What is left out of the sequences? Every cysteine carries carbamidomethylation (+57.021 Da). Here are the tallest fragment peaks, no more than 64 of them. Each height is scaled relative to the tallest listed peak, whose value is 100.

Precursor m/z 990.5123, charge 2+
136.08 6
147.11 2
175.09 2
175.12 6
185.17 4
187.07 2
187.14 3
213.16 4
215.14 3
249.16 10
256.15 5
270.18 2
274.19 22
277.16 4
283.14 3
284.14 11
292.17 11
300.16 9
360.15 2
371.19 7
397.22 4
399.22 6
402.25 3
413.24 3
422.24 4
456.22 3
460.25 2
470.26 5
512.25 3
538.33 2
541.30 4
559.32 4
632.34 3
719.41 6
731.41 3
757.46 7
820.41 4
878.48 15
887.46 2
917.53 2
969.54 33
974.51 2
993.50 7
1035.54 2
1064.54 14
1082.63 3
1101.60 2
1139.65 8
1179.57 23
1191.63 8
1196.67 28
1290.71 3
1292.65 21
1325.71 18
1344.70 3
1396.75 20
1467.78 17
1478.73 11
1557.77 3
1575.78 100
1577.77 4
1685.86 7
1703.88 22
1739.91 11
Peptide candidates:
1. IYKPWLDADFVTELGGR (0.99)
Calculated monoisotopic mass: 1979.0153 Da; Precursor error: -2.6 ppm; Matched intensity: 53%; Cleavages seen: 12 of 16; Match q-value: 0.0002; Protein: Argininosuccinate synthase (argG2, A0ABY3ZE20); Neutral mass: 1979.010 Da
Matched peaks:
136.08  Y immonium
175.12  y1
187.07  internal-DA
249.16  a2
256.15  internal-PW-CO
277.16  b2
284.14  internal-PW
292.17  internal-YK
300.16  internal-LDA
397.22  internal-PWL
402.25  y4
512.25  internal-PWLD
632.34  y6
731.41  y7
878.48  y8
993.50  y9
1064.54  y10
1179.57  y11
1292.65  y12
1478.73  y13
1557.77  y14-H2O
1575.78  y14
1685.86  y15-H2O
1703.88  y15

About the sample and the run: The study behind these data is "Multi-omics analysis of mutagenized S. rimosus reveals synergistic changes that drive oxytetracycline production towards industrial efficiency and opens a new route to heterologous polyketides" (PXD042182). Taxon: Streptomyces rimosus subsp. rimosus. The protein sample was treated with trypsin for digestion. Instrument = Q Exactive HF. Peaks come from MaxQuant's processed lists, in which most multiply charged fragments are given as 1+.